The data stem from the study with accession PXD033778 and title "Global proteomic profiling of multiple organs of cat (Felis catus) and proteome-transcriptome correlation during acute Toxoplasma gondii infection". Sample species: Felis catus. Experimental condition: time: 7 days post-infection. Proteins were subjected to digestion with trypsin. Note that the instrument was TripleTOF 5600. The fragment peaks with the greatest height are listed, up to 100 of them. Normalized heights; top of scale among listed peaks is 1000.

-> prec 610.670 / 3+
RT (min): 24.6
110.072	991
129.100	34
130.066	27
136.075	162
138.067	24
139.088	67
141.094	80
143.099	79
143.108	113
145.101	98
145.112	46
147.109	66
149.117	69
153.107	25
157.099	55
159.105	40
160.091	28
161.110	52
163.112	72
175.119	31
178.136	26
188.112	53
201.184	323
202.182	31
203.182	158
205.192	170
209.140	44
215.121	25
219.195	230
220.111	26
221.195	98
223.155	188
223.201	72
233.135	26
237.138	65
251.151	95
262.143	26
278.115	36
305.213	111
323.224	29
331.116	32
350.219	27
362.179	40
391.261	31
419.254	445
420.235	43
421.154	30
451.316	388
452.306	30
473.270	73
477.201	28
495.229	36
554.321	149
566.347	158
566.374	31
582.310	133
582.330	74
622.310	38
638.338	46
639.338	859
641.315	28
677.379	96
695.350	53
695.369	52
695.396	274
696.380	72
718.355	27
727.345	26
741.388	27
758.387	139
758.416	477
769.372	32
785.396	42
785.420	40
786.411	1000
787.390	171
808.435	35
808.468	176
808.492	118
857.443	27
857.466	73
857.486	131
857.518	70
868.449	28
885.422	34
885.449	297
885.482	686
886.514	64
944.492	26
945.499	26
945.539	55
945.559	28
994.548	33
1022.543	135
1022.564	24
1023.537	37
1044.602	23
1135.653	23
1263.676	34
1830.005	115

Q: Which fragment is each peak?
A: 110.072 is imm. H | 136.075 is imm. Y | 223.155 is HI-CO internal | 251.151 is HI internal | 305.213 is cleaved tag | 350.219 is VHI internal | 391.261 is a1 | 419.254 is b1 | 451.316 is y1 | 473.270 is y5++ | 554.321 is a2 | 566.347 is y2 | 582.310 is b2 | 622.310 is b3-NH3 | 639.338 is b3 | 677.379 is y3-H2O | 695.396 is y3 | 758.416 is a4 | 769.372 is b4-NH3 | 786.411 is b4 | 808.468 is y4 | 857.486 is a5 | 868.449 is b5-NH3 | 885.482 is b5 | 945.539 is y5 | 994.548 is a6 | 1022.543 is b6 | 1044.602 is y6 | 1830.005 is parent

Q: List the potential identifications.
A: {"(itraq8)-NYGFVHIEDK(itraq8)": "99%"}

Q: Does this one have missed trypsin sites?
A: There are none.

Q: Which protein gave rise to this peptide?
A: RNA binding motif protein 4B (RBM4B, A0ABI8ASJ1), residues 42 to 51 (shared; other genes: 1).

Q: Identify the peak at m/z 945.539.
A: m/z 945.539 is identified as y5, representing the last 5 residues (HIEDK), charge 1+.